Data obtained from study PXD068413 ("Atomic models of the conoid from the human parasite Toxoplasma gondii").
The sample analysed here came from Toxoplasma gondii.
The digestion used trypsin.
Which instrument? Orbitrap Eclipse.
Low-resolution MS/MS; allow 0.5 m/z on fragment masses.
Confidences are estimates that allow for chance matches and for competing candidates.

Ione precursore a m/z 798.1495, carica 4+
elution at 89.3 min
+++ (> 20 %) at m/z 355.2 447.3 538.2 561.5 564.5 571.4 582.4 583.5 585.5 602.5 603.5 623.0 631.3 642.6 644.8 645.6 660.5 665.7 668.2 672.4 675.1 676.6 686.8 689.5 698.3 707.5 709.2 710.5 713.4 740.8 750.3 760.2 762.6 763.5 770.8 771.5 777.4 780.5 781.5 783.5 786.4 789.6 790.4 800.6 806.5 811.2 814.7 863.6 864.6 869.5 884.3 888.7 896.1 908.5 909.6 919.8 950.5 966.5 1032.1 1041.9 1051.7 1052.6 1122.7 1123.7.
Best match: HETTLPATGPYTTADLDALVATSGVM(ox)IGTNR 90%
Modified residues: oxidation on M26
Molecular formula: C136H221N37O49S
Matched intensity: 22%
Bonds covered: 9 of 30
Protein's organism: Toxoplasma gondii
Precursor neutral mass: 3188.569 Da
Stretches of unproven order: H1-L5, P6-G9, P10-V20, M26-I27, G28-R31
Peak annotations: 447.3: y4, 707.5: y6, 806.5: y7, 863.6: y8, 950.5: y9, 1051.7: y10, 1122.7: y11, 582.4: b5, 908.5: b9, 583.5: b5 M+1, 909.6: b9 M+1, 1052.6: y10 M+1